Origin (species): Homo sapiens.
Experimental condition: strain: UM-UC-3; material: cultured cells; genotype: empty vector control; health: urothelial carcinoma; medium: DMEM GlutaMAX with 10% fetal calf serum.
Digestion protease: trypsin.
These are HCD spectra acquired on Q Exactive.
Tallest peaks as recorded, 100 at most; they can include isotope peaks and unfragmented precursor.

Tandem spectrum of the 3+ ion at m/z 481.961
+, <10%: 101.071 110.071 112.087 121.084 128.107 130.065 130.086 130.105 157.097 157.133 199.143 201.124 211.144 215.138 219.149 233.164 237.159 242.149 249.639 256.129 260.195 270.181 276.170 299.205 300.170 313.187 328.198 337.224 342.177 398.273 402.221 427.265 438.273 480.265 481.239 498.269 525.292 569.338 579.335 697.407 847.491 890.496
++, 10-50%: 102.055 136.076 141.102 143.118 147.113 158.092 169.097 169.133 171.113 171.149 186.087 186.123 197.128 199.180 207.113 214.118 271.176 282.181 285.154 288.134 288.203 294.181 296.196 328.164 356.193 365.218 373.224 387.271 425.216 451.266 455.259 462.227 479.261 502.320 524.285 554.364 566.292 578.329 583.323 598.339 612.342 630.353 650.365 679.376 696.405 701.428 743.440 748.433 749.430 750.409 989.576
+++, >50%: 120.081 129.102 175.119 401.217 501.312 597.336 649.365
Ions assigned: 175.119 y_1 +R, 288.203 y_2 +I, 387.271 y_3 +V, 501.312 y_4 +N, 630.353 y_5 +E, 743.440 y_6 +L, 989.576 y_8 +VF, 214.118 b_2 +(+57.02)-GV, 554.364 b_5 +LKV, 701.428 b_6 +F, 158.092 y_1-NH3, 271.176 y_2-NH3, 612.342 y_5-H2O, 438.273 b_4-NH3, 219.149 b_4-H2O^2+, 186.123 a_2, 299.205 a_3, 102.055 imm E, 112.087 imm R-NH3, 120.081 imm F, 121.084 imm F M+1, 502.320 y_4 M+1
Best match: (+57.02)-GVLKVFLENVIR
Assignment confidence: fair